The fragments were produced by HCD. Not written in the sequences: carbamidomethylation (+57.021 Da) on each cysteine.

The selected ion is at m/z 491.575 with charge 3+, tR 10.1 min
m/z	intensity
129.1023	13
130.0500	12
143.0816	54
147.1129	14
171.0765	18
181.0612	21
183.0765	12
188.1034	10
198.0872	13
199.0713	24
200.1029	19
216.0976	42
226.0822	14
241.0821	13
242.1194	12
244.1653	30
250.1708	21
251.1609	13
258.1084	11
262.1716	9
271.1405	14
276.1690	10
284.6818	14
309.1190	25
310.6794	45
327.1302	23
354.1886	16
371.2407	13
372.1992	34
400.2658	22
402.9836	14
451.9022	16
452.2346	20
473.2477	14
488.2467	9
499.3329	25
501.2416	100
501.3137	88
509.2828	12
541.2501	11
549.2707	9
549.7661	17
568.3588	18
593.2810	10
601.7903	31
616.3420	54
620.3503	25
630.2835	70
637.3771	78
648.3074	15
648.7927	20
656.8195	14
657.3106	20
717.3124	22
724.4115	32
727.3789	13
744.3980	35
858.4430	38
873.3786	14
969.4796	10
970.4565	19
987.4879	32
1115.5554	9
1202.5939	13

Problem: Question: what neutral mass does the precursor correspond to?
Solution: The neutral mass is 1471.703 Da, from (m/z − 1.00728) × 3.

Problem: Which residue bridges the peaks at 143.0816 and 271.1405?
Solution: Observed 128.0589, residue mass 128.0586, matched to glutamine (Q).

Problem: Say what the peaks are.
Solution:
147.1129: y1
244.1653: y2
400.2658: y3
501.3137: y4
251.1609: y4^2
616.3420: y5
744.3980: y6
858.4430: y7
987.4879: y8
1115.5554: y9
601.7903: y10^2
143.0816: b2
271.1405: b3
129.1023: y1-H2O
727.3789: y6-NH3
969.4796: y8-H2O
970.4565: y8-NH3
549.2707: y9-H2O^2
549.7661: y9-NH3^2
593.2810: y10-NH3^2
656.8195: y11-H2O^2
657.3106: y11-NH3^2
501.2416: internal QDTR

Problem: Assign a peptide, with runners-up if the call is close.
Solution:
- AAQSQENQDTRPK (prob. 99%)